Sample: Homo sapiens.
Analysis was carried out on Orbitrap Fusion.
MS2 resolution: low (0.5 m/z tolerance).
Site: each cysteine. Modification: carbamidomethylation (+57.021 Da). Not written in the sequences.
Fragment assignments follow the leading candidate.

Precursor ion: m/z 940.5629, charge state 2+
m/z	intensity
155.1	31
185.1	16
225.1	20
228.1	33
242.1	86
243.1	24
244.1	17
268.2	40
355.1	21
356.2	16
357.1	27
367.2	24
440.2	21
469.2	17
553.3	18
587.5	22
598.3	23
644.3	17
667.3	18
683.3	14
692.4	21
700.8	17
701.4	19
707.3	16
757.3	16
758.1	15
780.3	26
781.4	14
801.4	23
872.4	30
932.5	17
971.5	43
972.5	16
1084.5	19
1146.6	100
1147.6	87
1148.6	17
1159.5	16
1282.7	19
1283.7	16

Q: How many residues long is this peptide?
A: Length: 16 residues.

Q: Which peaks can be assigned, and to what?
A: 155.1 (y1); 225.1 (b2-NH3); 242.1 (b2); 268.2 (y2); 355.1 (b3); 367.2 (y3); 469.2 (b4); 587.5 (b10++); 598.3 (b5); 707.3 (y6); 1146.6 (y10); 1147.6 (y10 iso1); 1282.7 (y11); 1283.7 (y11 iso1)

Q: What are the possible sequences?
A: LQLNEK[+8.0142]PVQDLNIVLK[+8.0142]
Estimated confidence: confident, 99%